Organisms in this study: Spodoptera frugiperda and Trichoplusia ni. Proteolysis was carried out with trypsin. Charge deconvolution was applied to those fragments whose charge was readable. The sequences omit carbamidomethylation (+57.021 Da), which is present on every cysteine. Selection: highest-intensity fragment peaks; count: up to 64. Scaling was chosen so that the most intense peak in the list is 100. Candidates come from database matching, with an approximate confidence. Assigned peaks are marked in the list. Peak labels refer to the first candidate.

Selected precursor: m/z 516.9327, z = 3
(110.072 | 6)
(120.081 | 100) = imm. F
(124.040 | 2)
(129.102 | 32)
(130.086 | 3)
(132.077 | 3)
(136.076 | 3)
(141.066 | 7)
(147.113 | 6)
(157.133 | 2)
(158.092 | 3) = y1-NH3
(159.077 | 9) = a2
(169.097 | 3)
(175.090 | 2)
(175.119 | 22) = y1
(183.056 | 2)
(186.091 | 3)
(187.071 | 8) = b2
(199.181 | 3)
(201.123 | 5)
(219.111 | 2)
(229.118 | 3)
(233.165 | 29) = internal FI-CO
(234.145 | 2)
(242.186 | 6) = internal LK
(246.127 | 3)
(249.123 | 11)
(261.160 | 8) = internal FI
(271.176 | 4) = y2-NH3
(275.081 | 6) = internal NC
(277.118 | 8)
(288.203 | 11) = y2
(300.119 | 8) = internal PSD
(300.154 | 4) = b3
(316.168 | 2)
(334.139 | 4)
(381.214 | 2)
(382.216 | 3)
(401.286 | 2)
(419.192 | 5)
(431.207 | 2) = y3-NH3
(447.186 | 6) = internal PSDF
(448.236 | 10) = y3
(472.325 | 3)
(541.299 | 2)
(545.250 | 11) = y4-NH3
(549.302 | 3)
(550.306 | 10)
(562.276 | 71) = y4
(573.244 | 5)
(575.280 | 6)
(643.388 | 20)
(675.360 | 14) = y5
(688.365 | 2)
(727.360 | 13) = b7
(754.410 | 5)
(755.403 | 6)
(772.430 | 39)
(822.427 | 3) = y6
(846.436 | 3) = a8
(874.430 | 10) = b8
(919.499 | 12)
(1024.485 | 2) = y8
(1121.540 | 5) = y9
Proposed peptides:
* GELKPSDFINCIR (0.99)
Elemental formula: C67H109N19O21S | Monoisotopic mass: 1547.7766 Da | Mass error: -0.2 ppm | Cleavages seen: 10 of 12 | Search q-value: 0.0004 | Neutral mass: 1547.776 Da | Order not shown by the fragments: G1-E2, S6-D7